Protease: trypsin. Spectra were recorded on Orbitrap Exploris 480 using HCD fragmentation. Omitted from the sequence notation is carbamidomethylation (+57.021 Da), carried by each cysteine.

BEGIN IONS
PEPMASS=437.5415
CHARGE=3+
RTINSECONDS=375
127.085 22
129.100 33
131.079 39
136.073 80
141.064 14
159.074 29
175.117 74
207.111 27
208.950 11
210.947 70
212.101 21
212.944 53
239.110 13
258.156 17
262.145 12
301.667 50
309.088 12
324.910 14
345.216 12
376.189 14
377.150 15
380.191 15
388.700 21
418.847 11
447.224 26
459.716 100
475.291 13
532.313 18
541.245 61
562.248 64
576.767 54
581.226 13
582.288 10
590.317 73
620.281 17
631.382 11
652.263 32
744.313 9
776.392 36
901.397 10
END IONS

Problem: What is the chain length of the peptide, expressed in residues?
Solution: It contains 13 residues.

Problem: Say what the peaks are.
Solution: 131.08 (a2+), 136.07 (immonium Y), 141.06 (b2-H2O+), 159.07 (b2+), 175.12 (y1+), 212.10 (b3-H2O+), 301.67 (y5++), 459.72 (y9++), 541.25 (y10++), 576.77 (y11++), 620.28 (y12++), 901.40 (y9-NH3+)

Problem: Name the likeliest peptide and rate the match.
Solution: ASAYGGSDGRVDR - 99%

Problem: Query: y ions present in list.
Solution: y1, y5, y9, y10, y11 and y12.

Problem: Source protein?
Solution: Glycine-rich RNA-binding protein RZ1C (RZ1C, Q8RWN5), residues 159 to 171 (other genes whose proteins hold it: 2).

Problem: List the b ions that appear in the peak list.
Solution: b2.